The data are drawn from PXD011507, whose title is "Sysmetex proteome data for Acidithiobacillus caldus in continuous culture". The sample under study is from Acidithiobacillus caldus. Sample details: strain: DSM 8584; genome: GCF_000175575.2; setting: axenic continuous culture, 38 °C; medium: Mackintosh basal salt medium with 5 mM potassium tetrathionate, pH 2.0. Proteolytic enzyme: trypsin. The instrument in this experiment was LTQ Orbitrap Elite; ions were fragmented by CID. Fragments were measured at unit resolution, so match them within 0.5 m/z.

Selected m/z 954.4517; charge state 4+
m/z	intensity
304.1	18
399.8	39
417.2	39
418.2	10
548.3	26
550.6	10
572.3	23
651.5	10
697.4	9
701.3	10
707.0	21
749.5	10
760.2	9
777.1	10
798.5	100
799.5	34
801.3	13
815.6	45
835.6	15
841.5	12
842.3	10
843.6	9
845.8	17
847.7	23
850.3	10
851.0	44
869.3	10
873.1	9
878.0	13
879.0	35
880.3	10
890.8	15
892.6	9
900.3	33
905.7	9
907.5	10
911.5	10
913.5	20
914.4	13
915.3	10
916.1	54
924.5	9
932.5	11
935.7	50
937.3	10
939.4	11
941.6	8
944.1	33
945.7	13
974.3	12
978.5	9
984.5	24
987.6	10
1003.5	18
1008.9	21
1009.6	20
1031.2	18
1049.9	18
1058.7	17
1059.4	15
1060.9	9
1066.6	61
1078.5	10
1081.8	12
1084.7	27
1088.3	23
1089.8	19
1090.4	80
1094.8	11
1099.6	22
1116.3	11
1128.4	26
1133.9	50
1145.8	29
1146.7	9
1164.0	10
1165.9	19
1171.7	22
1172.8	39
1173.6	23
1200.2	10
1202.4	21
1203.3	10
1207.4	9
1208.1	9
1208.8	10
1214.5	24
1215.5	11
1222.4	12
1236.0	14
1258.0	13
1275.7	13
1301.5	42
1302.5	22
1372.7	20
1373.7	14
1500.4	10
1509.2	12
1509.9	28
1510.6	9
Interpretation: (+43.01)-LFLMAGDQKVEHLNDDFVGGNVASDDADPEHLFR
Probability: 80%
Alternative assignments: none found
Measured neutral mass: 3813.778 Da
Interpreted peaks: 572.3 [y4] | 701.3 [y5] | 798.5 [y6] | 399.8 [y6++] | 913.5 [y7] | 984.5 [y8] | 1099.6 [y9] | 1214.5 [y10] | 1301.5 [y11] | 651.5 [y11++] | 1372.7 [y12] | 900.3 [y17++] | 1031.2 [y19++] | 1133.9 [y31+++] | 304.1 [b2] | 417.2 [b3] | 548.3 [b4] | 1275.7 [b11] | 707.0 [b12++] | 878.0 [b15++] | 935.7 [b16++] | 1058.7 [b18++] | 1172.8 [b21++] | 1509.2 [b28++] | 1008.9 [b17++ or y27+++] | 799.5 [y6 M+1] | 914.4 [y7 M+1] | 1215.5 [y10 M+1] | 1302.5 [y11 M+1] | 1373.7 [y12 M+1]